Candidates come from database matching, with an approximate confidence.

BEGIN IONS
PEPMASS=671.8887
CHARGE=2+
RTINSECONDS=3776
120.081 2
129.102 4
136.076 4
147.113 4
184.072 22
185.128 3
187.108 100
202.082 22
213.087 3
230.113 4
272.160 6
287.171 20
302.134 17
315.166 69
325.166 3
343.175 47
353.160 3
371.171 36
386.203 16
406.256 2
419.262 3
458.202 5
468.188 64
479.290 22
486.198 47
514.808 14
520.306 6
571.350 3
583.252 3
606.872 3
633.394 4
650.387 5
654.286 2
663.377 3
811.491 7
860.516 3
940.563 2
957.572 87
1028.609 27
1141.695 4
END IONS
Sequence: (carb)-SALAPNLLTSGKK
P(correct): 0.99
Chemical formula: C58H103N17O19; Theoretical neutral mass: 1341.7616 Da; Precursor error: +0.9 ppm; Bond coverage: 9 of 12; Protein: DNA-directed RNA polymerase I subunit RPA34 (POLR1G, O15446); Protein positions: 163-175; Protein's organism: Homo sapiens; Precursor neutral mass: 1341.763 Da; Residues the ladder does not order: N6-L7, S10-K12
Fragment assignments: 147.113 -> y1 | 419.262 -> y4 | 520.306 -> y5 | 633.394 -> y6 | 860.516 -> y8 | 957.572 -> y9 | 479.290 -> y9^2 | 1028.609 -> y10 | 514.808 -> y10^2 | 1141.695 -> y11 | 571.350 -> y11^2 | 606.872 -> y12^2 | 202.082 -> b2 | 315.166 -> b3 | 386.203 -> b4 | 129.102 -> y1-18 | 184.072 -> b2-18 | 287.171 -> a3 | 663.377 -> prec-17^2 | 185.128 -> int AL

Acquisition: Sample species: Homo sapiens. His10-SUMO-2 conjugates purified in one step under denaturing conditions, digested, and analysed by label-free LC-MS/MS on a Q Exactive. Sample details: strain: U2OS; treatment: hydroxyurea; time: 24 h; extract: His10-SUMO-2 conjugate purification (denaturing). Proteolysis was carried out with trypsin. Note that fragmentation was by HCD.